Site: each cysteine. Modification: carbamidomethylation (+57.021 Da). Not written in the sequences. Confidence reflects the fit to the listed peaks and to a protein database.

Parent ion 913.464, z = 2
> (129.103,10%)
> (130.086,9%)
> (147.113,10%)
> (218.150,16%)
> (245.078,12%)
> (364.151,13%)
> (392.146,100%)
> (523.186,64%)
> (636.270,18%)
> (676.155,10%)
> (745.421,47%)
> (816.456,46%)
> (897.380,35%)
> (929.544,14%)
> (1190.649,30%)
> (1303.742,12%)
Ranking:
1. (ac)-SDFMINFLAGGVSGAVAK - secure, 99%
Formula: C82H128N20O25S
Theoretical neutral mass: 1824.9080 Da
Matched intensity: 98%
Cleavages seen: 9 of 17
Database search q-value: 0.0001
Protein match: ADP/ATP translocase (ANT1, B8BR30)
Labelled peaks:
- b3, 392.146
- b4, 523.186
- y9, 745.421
- y10, 816.456
- b7, 897.380
- y13, 1190.649
- b5, 636.270
- y2, 218.150
- y11, 929.544
- a3, 364.151
- y14, 1303.742
- b2, 245.078
- y1-H2O, 129.103
- y1, 147.113
- y1-NH3, 130.086

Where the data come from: Sample conditions: organism: Thalassiosira pseudonana; strain: CCMP1335; material: whole cells; treatment: zinc added (no cobalt); time: log phase; medium: EDTA-buffered trace metal seawater medium. Digestion: trypsin. What were the spectra measured on? Q Exactive.